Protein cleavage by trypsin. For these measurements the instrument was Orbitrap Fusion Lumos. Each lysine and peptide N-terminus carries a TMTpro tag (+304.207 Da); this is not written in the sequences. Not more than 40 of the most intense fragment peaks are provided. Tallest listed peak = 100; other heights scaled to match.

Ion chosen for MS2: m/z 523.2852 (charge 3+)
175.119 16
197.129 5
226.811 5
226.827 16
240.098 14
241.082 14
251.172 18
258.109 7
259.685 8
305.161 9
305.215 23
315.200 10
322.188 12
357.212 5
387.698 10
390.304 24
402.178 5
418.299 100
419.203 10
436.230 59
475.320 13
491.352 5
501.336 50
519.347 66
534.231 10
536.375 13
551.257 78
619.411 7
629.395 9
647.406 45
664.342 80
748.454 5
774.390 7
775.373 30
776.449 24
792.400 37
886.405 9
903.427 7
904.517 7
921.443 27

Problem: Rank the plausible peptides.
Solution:
1) LTQEQLDNFR (prob. 99%)

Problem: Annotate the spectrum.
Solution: 175.12 (y1), 240.10 (QE-H2O internal), 258.11 (QE internal), 305.16 (y2-NH3), 305.22 (intact tag), 322.19 (y2), 387.70 (y6-H2O^2), 390.30 (a1), 418.30 (b1), 419.20 (y3-NH3), 436.23 (y3), 491.35 (a2), 501.34 (b2-H2O), 519.35 (b2), 534.23 (y4-NH3), 551.26 (y4), 619.41 (a3), 629.40 (b3-H2O), 647.41 (b3), 664.34 (y5), 748.45 (a4), 774.39 (y6-H2O), 775.37 (y6-NH3), 776.45 (b4), 792.40 (y6), 903.43 (y7-H2O), 921.44 (y7)